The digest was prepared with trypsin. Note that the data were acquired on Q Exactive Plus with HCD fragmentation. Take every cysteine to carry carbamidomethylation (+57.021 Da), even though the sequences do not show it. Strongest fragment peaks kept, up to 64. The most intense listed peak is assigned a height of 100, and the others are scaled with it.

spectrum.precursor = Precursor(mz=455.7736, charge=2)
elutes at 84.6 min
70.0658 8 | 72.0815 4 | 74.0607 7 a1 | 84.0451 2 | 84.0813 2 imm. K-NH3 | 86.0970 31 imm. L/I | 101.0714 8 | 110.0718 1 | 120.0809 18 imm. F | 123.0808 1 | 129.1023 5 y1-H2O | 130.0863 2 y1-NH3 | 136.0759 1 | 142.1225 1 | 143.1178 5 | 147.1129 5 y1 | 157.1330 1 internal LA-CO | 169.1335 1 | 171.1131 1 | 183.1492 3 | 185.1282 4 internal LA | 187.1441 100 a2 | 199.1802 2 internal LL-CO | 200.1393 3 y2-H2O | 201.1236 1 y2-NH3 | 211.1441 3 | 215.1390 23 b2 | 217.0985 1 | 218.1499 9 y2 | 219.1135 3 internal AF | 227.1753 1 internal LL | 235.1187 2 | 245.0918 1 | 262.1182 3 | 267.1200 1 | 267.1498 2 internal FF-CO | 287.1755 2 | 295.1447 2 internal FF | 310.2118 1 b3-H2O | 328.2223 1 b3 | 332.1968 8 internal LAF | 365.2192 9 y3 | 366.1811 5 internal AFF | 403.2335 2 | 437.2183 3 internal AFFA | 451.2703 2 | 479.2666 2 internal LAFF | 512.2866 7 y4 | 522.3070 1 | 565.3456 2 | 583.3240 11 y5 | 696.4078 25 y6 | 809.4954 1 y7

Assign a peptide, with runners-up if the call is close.
TLLAFFAK (prob. 99%)